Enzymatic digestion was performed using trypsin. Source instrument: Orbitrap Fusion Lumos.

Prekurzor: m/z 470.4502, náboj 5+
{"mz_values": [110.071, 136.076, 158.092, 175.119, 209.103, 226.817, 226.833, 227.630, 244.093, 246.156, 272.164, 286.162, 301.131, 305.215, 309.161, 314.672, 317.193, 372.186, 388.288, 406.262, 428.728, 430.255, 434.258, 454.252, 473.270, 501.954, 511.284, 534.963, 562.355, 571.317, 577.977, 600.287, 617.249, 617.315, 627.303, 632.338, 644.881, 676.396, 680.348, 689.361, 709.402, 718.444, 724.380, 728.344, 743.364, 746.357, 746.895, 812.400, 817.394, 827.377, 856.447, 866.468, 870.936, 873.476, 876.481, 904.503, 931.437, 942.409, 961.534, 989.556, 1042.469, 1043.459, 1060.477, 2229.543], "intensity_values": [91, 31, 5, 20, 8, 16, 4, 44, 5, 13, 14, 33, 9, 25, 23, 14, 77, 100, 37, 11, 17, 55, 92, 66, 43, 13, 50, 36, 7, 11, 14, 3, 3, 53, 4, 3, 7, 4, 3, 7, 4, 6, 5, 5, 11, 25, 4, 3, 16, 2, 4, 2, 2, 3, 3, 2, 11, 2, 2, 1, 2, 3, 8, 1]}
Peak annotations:
y1: 175.119
y2: 246.156
y3: 317.193
y4: 454.252
y4^2: 227.630
y5: 617.315
y5^2: 309.161
y6: 746.357
y7: 817.394
y8: 931.437
y9: 1060.477
y10^2: 746.895
b1: 434.258
b2: 571.317
b2^2: 286.162
b3^2: 314.672
b4: 743.364
b4^2: 372.186
b5: 856.447
b5^2: 428.728
b6^2: 644.881
b6^3: 430.255
b7^2: 709.402
b7^3: 473.270
b8^3: 511.284
b9^3: 534.963
b10^2: 866.468
b10^3: 577.977
y1-NH3: 158.092
y5-NH3: 600.287
y6-H2O: 728.344
y9-H2O: 1042.469
y9-NH3: 1043.459
a1: 406.262
int. HA: 209.103
int. EN: 244.093
int. YH: 301.131
int. K[+304.2071]E: 562.355
int. K[+304.2071]EN: 676.396
int. GDLK[+304.2071]: 718.444
immonium H: 110.071
immonium Y: 136.076
whole tag: 305.215
Peptide matches:
1. [+304.2071]-EHGDLK[+304.2071]ENAEYHAAR, high
Formula: C89[13C]14H160N26[15N]4O32
Monoisotopic mass: 2347.2166 Da
Precursor mass error: -0.8 ppm
Cleavages seen: 14 of 14
Measured neutral mass: 2347.215 Da
Residues the ladder does not order: none